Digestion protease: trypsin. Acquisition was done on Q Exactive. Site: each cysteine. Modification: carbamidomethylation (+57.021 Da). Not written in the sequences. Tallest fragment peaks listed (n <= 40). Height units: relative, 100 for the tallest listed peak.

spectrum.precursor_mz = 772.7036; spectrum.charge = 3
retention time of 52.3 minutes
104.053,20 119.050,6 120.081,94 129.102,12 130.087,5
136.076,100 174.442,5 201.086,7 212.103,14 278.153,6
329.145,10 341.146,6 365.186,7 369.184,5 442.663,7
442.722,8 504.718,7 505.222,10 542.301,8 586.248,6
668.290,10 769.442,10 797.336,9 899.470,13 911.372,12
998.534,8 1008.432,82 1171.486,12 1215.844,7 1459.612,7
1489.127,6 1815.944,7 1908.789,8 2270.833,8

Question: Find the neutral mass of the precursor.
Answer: From (m/z − 1.00728) × 3 we get 2315.089 Da.

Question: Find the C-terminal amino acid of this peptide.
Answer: Lysine, i.e. K.

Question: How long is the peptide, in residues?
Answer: It contains 20 residues.

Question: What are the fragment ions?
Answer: 104.05 [immonium M]; 120.08 [immonium F]; 129.10 [y_1-18]; 130.09 [y_1-17]; 136.08 [immonium Y]; 201.09 [b_2]; 212.10 [int PN]; 278.15 [y_2]; 329.15 [b_3]; 341.15 [int PNE]; 365.19 [y_3]; 504.72 [y_9^2]; 542.30 [int PLTMV]; 586.25 [y_10^2]; 668.29 [y_6]; 797.34 [y_7]; 899.47 [b_8]; 911.37 [y_8]; 998.53 [b_9]; 1008.43 [y_9]; 1171.49 [y_10]

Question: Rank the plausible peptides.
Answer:
1. AEQKPLTMVFYPNESSESMK, 99%

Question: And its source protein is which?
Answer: Phosphate/phosphite/phosphonate ABC transporter, periplasmic binding protein (HMPREF9195_00024, A0AA87TFY4, Treponema medium), residues 41 to 60.

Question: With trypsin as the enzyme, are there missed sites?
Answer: No, none.

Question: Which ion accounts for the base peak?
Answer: The identity of the m/z 136.076 peak is immonium Y: the immonium ion of tyrosine.

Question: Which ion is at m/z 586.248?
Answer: m/z 586.248 is y_10^2: the last 10 residues (YPNESSESMK), charge 2+.